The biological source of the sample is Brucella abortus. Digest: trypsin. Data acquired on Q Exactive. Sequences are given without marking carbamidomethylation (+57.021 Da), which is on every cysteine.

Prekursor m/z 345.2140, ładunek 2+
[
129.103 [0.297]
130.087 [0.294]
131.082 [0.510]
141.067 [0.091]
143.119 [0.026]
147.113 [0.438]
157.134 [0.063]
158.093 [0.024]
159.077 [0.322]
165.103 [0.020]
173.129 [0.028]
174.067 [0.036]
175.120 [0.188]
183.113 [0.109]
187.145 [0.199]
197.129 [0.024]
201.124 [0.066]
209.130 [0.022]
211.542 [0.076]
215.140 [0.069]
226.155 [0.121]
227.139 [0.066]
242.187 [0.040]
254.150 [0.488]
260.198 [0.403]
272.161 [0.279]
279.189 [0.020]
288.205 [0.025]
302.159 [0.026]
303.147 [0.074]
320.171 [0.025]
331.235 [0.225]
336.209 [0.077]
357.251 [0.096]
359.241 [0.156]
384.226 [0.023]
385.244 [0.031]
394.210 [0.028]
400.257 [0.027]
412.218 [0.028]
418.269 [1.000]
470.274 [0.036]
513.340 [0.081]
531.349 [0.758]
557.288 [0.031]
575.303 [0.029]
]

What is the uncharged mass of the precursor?
688.413 Da, from (m/z − 1.00728) × 2.

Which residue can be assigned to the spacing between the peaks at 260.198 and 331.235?
Gap of 71.037 observed, consistent with residue mass 71.037 for alanine (A).

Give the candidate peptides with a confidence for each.
1. GTLSALK (very strong, 99%)

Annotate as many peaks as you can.
129.10: y1-H2O | 130.09: y1-NH3 | 131.08: a2 | 141.07: b2-H2O | 147.11: y1 | 159.08: b2 | 187.15: internal-TL-CO | 197.13: internal-TL-H2O | 201.12: y4-NH3²⁺ | 215.14: internal-TL | 242.19: y2-H2O | 254.15: b3-H2O | 260.20: y2 | 272.16: b3 | 331.24: y3 | 336.21: parent-H2O²⁺ | 385.24: internal-LSAL | 400.26: y4-H2O | 412.22: b5-H2O | 418.27: y4 | 513.34: y5-H2O | 531.35: y5

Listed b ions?
b2 and b3.

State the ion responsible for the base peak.
The identity of the m/z 418.269 peak is y4: the last 4 residues (SALK), charge 1+.